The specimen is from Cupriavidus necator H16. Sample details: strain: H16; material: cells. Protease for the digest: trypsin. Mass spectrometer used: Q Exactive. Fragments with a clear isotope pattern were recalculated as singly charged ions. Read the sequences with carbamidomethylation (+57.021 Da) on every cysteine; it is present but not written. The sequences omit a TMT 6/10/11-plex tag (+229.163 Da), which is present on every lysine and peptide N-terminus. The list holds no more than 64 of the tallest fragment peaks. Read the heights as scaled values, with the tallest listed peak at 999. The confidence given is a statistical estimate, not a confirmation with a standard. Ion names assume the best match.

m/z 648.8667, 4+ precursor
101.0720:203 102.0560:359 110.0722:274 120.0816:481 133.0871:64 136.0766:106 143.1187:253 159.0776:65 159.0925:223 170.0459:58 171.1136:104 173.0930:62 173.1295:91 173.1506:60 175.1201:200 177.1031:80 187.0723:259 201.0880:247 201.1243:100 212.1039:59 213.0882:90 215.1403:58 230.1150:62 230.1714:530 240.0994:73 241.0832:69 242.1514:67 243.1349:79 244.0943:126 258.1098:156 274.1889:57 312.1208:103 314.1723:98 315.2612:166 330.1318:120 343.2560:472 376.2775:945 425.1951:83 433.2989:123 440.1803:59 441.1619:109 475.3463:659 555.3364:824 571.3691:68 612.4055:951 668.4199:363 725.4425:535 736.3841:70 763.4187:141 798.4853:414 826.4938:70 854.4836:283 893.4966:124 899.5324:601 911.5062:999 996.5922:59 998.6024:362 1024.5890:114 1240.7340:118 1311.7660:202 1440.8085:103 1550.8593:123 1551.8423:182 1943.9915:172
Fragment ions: 101.0720 = imm(Q) | 102.0560 = imm(E) | 110.0722 = imm(H) | 143.1187 = int. LG-CO | 159.0776 = int. GE-CO | 159.0925 = imm(W) | 171.1136 = int. LG | 173.0930 = int. EA-CO | 173.1295 = int. VT-CO | 187.0723 = int. GE | 201.0880 = int. EA | 201.1243 = int. VT | 213.0882 = int. PD | 215.1403 = int. EI-CO | 230.1150 = int. QE-CO | 230.1714 = tag ion | 240.0994 = int. QE-H2O | 242.1514 = int. LQ | 243.1349 = int. EI | 244.0943 = int. GEG | 258.1098 = int. QE | 312.1208 = int. EAE-H2O | 314.1723 = int. AEI | 315.2612 = a1 | 330.1318 = int. EAE | 343.2560 = b1 | 376.2775 = y1 | 425.1951 = int. TWH | 475.3463 = y2 | 555.3364 = b3 | 612.4055 = y3 | 668.4199 = b4 | 725.4425 = b5 | 798.4853 = y4 | 826.4938 = a6 | 854.4836 = b6 | 893.4966 = b7-H2O | 899.5324 = y5 | 911.5062 = b7 | 996.5922 = a8 | 998.6024 = y6 | 1024.5890 = b8 | 1240.7340 = y8 | 1311.7660 = y9 | 1440.8085 = y10 | 1550.8593 = y11-H2O | 1551.8423 = y11-NH3
Peptide call: LPDLGEGLQEAEIVTWHVK
Confidence: 99%
Chemical formula: C113[13C]8H192N26[15N]2O34
Theoretical neutral mass: 2591.4365 Da
Mass error: +0.5 ppm
Matched intensity: 86%
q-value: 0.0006
Species: Cupriavidus necator
Observed mass: 2591.438 Da
Order not fixed by the main ion series: P2-D3, E12-I13